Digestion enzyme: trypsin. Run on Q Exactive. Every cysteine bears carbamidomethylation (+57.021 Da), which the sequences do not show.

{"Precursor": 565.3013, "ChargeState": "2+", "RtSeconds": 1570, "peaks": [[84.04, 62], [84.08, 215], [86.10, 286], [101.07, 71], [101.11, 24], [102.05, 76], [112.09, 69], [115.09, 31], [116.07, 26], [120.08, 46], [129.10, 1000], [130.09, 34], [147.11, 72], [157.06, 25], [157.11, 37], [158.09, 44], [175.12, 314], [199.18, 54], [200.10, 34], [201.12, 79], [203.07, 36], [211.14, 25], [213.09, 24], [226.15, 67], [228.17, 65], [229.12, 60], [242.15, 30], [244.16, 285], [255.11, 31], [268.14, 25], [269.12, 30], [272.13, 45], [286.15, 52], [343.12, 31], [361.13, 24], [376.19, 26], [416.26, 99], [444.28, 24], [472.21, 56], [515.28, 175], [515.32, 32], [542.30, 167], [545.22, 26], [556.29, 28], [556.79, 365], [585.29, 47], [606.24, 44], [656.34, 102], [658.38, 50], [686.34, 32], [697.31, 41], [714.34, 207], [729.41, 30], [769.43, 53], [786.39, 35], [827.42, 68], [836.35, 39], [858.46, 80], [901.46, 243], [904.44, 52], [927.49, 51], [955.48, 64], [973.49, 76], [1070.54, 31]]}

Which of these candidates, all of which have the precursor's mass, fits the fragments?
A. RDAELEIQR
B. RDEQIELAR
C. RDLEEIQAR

Option A: RDAELEIQR. Matching the b and y ions to the spectrum gives 11 for A, 5 for B and 5 for C.

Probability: 99%
Peak identities: 84.04 -> immonium E-H2O | 86.10 -> immonium L/I | 101.07 -> immonium Q | 102.05 -> immonium E | 112.09 -> immonium R-NH3 | 157.11 -> y1-H2O | 158.09 -> y1-NH3 | 175.12 -> y1 | 255.11 -> b2-NH3 | 272.13 -> b2 | 286.15 -> y2-NH3 | 416.26 -> y3 | 472.21 -> b4 | 556.29 -> precursor-H2O^2 | 556.79 -> precursor-NH3^2 | 585.29 -> b5 | 658.38 -> y5 | 686.34 -> a6 | 697.31 -> b6-NH3 | 714.34 -> b6 | 827.42 -> b7 | 858.46 -> y7 | 927.49 -> a8 | 955.48 -> b8 | 973.49 -> y8
Probably mixed in: VKGDVDASLPK [z=2] - 147.11 -> y1 | 228.17 -> b2 | 244.16 -> y2 | 444.28 -> y4 | 515.32 -> y5 | 729.41 -> y7 | 901.46 -> y9